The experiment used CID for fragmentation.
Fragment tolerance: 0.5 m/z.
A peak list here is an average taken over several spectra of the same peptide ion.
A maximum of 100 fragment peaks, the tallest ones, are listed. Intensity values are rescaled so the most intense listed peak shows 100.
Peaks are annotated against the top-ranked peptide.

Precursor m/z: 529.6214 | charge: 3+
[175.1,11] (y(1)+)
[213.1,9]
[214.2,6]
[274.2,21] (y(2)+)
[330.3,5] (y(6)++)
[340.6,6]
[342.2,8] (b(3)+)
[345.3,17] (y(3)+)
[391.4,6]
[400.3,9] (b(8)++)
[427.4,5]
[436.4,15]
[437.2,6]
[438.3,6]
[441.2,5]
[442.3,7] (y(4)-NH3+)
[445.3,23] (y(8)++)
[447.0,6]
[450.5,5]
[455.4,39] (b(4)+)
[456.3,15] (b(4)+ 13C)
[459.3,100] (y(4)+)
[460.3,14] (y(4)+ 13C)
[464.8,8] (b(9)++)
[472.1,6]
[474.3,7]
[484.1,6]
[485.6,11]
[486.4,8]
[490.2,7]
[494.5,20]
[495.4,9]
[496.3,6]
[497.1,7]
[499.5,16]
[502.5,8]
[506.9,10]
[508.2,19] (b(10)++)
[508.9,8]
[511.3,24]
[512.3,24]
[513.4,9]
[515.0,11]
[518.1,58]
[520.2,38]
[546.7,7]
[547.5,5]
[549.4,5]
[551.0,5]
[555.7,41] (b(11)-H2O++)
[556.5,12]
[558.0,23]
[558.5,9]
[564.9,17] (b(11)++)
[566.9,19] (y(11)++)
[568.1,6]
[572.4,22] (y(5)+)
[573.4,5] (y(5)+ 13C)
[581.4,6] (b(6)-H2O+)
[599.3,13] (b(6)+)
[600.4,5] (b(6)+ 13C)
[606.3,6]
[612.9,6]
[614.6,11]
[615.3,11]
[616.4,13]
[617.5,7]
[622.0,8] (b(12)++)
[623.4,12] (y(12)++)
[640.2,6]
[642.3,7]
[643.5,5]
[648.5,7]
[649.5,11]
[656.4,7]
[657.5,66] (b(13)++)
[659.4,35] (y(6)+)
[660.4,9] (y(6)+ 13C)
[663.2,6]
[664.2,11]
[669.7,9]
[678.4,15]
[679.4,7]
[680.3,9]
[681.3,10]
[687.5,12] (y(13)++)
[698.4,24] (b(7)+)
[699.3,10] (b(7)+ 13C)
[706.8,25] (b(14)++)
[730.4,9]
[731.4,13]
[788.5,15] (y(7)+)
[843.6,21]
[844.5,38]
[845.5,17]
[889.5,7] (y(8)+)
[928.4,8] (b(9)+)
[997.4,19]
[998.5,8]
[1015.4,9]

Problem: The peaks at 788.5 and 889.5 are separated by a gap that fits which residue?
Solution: The gap amounts to 101.0; the matching residue is threonine (T) at residue mass 101.0.

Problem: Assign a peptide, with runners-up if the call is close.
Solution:
1. VNQIGSVTESLNAVR - 0.99

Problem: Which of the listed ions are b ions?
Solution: b3, b4, b6, b7, b8, b9, b10, b11, b12, b13 and b14.

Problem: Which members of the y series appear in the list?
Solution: y1, y2, y3, y4, y5, y6, y7, y8, y11, y12 and y13.

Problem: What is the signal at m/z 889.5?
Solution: The peak at m/z 889.5 belongs to y(8)+, i.e. the last 8 residues (TESLNAVR), charge 1+.